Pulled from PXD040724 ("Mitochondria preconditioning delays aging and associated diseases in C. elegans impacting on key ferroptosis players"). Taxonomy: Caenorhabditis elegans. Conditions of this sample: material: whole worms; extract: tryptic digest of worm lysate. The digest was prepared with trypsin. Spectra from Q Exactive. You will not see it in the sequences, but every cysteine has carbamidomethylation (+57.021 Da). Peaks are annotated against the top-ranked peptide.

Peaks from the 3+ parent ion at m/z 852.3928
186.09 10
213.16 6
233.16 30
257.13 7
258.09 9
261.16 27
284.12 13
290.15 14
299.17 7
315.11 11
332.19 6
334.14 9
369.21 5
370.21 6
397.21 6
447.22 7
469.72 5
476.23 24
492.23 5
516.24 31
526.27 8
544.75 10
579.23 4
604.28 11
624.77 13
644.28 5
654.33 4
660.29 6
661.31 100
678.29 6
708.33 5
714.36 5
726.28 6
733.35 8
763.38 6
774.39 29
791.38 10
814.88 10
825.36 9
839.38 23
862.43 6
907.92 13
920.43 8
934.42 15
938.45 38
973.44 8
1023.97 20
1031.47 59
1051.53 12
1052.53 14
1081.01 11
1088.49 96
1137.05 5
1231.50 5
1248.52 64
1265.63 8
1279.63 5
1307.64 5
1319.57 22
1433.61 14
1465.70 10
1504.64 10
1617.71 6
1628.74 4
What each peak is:
m/z 290.15: y2+
m/z 476.23: y3+
m/z 604.28: y4+
m/z 661.31: y5+
m/z 774.39: y6+
m/z 934.42: y7+
m/z 1031.47: y8+
m/z 516.24: y8++
m/z 1088.49: y9+
m/z 544.75: y9++
m/z 1248.52: y10+
m/z 624.77: y10++
m/z 1319.57: y11+
m/z 660.29: y11++
m/z 1433.61: y12+
m/z 1504.64: y13+
m/z 261.16: b2+
m/z 332.19: b3+
m/z 447.22: b4+
m/z 708.33: b7+
m/z 839.38: b8+
m/z 938.45: b9+
m/z 1051.53: b10+
m/z 1307.64: b13+
m/z 644.28: y5-NH3+
m/z 1231.50: y10-NH3+
m/z 920.43: b9-H2O+
m/z 233.16: a2+
m/z 186.09: internal-AN
m/z 213.16: internal-VL
m/z 257.13: internal-ANA
m/z 258.09: internal-PC
m/z 299.17: internal-LAN
m/z 315.11: internal-CGP
m/z 334.14: internal-FAD
m/z 370.21: internal-LANA
m/z 1052.53: b10+ 13C
ID: IFADFGGMVLANACGPCIGQWDR 0.99
Modified residues: only the fixed ones | Share of listed intensity explained: 79% | Cleavages seen: 18 of 22 | Taxon: Caenorhabditis elegans | Order not shown by the fragments: I1-F2, F5-G7, D22-R23